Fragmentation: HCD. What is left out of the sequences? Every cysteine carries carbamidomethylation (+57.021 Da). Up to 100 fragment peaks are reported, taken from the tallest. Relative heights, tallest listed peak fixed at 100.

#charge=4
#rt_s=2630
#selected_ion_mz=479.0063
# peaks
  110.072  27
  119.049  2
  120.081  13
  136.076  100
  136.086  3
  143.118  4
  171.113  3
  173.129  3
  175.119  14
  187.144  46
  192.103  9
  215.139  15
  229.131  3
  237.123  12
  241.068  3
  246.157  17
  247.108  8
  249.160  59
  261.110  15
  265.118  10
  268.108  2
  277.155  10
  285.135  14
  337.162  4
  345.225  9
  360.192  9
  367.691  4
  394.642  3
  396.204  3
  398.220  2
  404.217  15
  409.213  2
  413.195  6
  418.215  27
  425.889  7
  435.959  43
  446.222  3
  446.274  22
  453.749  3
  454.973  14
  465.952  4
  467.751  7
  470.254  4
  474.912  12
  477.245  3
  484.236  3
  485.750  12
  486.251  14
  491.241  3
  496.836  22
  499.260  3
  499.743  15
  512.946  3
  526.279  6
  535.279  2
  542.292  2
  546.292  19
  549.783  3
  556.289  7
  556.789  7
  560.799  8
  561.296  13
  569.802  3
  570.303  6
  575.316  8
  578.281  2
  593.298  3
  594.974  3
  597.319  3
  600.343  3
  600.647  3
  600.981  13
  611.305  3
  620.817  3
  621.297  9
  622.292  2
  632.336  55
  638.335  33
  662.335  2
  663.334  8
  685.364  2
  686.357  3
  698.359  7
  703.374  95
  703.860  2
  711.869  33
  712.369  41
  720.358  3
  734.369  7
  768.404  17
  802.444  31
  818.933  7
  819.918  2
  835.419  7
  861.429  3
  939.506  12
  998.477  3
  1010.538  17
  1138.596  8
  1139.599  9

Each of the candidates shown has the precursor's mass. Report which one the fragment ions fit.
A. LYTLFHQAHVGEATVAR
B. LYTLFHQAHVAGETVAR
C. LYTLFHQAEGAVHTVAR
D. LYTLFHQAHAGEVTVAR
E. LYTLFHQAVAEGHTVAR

B.

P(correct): 99%
Annotated peaks: 110.072 H immonium | 120.081 F immonium | 136.076 Y immonium | 143.118 int. VA-CO | 171.113 int. VA | 175.119 y1+ | 187.144 int. TL-CO | 215.139 int. TL | 229.131 y2-NH3+ | 237.123 int. YT-CO | 246.157 y2+ | 247.108 int. YT-H2O | 249.160 a2+ | 265.118 int. YT | 277.155 b2+ | 285.135 int. FH | 337.162 int. HQA | 345.225 y3+ | 360.192 b3-H2O+ | 398.220 int. LFH | 404.217 b10+++ | 413.195 int. FHQ | 425.889 y12+++ | 446.274 y4+ | 470.254 y9++ | 474.912 y13+++ | 526.279 int. LFHQ | 546.292 y15+++ | 556.289 b9++ | 556.789 b9++ M+1 | 560.799 y11-H2O++ | 561.296 y11-NH3++ | 569.802 y11++ | 575.316 y5+ | 600.647 y16+++ | 632.336 y6+ | 638.335 y12++ | 685.364 y7-H2O+ | 703.374 y7+ | 711.869 y13++ | 712.369 y13++ M+1 | 734.369 b13++ | 768.404 y14++ | 802.444 y8+ | 818.933 y15++ | 861.429 b16-NH3++ | 939.506 y9+ | 1010.538 y10+ | 1138.596 y11+ | 1139.599 y11+ M+1